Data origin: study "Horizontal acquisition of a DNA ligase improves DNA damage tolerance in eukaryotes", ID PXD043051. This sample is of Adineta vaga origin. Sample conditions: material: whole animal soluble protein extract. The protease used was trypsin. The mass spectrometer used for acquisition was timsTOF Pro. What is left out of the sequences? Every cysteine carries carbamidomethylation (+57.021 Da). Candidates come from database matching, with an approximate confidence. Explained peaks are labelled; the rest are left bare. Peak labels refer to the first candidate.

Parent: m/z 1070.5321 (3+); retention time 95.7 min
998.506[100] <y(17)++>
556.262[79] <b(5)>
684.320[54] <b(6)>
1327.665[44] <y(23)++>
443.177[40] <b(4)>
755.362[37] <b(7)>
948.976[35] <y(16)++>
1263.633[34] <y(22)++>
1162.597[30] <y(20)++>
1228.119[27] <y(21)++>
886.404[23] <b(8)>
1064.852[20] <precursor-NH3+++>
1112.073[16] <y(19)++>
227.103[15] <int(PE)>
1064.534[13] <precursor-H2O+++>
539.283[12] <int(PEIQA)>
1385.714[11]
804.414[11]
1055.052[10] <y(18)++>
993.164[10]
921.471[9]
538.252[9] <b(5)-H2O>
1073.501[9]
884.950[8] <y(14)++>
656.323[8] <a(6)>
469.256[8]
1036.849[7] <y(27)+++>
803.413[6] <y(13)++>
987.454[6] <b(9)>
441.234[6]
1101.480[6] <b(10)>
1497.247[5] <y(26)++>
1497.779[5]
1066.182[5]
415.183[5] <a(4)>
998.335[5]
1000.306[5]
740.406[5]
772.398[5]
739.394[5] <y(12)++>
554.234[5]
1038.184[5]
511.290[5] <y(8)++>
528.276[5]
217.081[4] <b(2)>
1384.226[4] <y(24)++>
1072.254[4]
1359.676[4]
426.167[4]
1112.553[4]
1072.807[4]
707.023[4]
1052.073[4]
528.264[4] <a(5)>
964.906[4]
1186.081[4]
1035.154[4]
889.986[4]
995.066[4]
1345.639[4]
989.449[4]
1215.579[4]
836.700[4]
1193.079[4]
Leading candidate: TDPEIQAMTNLVGAYQNNDIKEFESILR (99%)
Mods: none; Molecular formula: C139H221N37O48S; Cleavages seen: 15 of 27; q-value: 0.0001; Precursor neutral mass: 3208.574 Da